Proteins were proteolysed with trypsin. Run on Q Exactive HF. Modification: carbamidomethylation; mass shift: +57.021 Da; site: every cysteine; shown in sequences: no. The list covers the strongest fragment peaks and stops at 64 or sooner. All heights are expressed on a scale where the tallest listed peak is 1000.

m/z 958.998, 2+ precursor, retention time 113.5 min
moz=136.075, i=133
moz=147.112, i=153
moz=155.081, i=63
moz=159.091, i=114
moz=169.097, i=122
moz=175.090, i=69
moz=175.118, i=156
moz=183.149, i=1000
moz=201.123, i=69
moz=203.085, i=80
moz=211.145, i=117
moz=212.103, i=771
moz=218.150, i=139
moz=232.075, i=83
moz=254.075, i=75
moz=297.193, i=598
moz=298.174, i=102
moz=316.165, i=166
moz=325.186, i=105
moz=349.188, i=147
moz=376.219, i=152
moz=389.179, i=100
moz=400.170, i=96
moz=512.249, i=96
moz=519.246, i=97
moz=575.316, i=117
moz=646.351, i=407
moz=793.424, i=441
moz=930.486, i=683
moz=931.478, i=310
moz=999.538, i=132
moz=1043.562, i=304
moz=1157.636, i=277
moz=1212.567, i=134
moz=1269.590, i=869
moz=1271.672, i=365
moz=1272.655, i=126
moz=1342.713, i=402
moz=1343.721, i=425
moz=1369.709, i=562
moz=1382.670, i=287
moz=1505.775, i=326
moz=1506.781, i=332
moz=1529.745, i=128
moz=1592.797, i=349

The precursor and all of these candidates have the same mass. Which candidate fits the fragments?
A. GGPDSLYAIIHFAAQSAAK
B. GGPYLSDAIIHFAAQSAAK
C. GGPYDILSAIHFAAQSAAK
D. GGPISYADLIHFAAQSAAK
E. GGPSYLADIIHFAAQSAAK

The answer is D, GGPISYADLIHFAAQSAAK. The counts of b and y ions that match are 9 for A, 10 for B, 9 for C, 14 for D and 11 for E.

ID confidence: near certain
Peak annotations: y1 = 147.112; y2 = 218.150; y4 = 376.219; y6 = 575.316; y7 = 646.351; y8 = 793.424; y9 = 930.486; y10 = 1043.562; y12 = 1271.672; y13 = 1342.713; y14 = 1505.775; y15 = 1592.797; b3 = 212.103; b4 = 325.186; y2-NH3 = 201.123; a4 = 297.193; int. GP = 155.081; int. PI-CO = 183.149; int. PI = 211.145; int. PIS = 298.174; Imm-Y = 136.075; y13 13C = 1343.721; y14 13C = 1506.781